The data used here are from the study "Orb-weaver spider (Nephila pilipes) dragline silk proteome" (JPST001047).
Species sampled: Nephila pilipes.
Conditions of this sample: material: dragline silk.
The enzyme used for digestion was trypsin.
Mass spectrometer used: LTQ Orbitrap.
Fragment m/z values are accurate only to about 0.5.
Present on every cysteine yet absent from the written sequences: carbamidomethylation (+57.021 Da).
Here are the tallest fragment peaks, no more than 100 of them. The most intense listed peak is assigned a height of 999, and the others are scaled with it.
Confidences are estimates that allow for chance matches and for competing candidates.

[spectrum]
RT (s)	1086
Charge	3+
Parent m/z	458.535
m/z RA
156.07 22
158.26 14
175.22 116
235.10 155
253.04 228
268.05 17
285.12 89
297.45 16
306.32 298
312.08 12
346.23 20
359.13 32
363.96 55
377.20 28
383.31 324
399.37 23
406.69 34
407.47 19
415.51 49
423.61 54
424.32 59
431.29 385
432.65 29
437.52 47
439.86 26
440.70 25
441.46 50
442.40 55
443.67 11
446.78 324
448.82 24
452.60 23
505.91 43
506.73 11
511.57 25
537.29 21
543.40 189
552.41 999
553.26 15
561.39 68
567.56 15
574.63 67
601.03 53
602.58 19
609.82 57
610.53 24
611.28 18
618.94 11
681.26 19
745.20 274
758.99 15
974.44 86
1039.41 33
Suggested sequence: EPHM[Oxidation]HDTKEPH (moderate, 75%); or EPHMH[Oxidation]DTKEPH (very weak, 20%)
The fragments leave the site open.
Protein's organism: Nephila pilipes
Precursor neutral mass: 1372.583 Da
Peak annotations (first sequence): 156.07 [y1+], 235.10 [y2-H2O+], 253.04 [y2+], 306.32 [y5++], 383.31 [y9+++], 452.60 [prec-H2O+++], 505.91 [y8++], 552.41 [b9-H2O++], 561.39 [b9++], 609.82 [b10++], 611.28 [y5+], 745.20 [b6-H2O+], 974.44 [b8-H2O+]